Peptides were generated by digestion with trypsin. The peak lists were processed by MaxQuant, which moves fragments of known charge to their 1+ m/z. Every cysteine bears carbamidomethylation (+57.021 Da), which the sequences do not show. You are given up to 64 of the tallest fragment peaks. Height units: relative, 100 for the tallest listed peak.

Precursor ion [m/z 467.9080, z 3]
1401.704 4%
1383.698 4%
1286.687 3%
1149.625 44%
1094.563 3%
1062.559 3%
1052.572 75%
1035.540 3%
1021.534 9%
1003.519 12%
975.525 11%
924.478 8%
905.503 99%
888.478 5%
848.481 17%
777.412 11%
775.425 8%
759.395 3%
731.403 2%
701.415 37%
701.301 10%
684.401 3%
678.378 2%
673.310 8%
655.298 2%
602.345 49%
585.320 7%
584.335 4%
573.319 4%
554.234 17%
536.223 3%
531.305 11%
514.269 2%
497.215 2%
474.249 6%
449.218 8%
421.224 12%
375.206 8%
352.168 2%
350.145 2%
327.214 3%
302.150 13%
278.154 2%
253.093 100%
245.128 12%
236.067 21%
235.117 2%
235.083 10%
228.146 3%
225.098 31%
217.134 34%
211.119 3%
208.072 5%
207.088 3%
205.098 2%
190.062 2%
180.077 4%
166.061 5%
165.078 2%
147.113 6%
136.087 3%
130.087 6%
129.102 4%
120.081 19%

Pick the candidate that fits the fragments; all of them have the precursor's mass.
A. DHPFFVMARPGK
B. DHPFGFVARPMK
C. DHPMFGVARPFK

Result: B, DHPFGFVARPMK. Matches among the b and y ions: 8 for A, 16 for B and 6 for C.

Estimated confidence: 99%
What each peak is: 147.11 -> y1; 278.15 -> y2; 375.21 -> y3; 531.31 -> y4; 602.35 -> y5; 701.42 -> y6; 848.48 -> y7; 905.50 -> y8; 1052.57 -> y9; 1149.63 -> y10; 1286.69 -> y11; 253.09 -> b2; 350.15 -> b3; 497.22 -> b4; 554.23 -> b5; 701.30 -> b6; 129.10 -> y1-H2O; 130.09 -> y1-NH3; 585.32 -> y5-NH3; 888.48 -> y8-NH3; 1035.54 -> y9-NH3; 235.08 -> b2-H2O; 536.22 -> b5-H2O; 225.10 -> a2; 673.31 -> a6; 1401.70 -> p; 205.10 -> int FG; 217.13 -> int PF-CO; 228.15 -> int AR; 245.13 -> int PF; 302.15 -> int PFG; 327.21 -> int VAR; 352.17 -> int FGF; 449.22 -> int PFGF; 120.08 -> imm(F)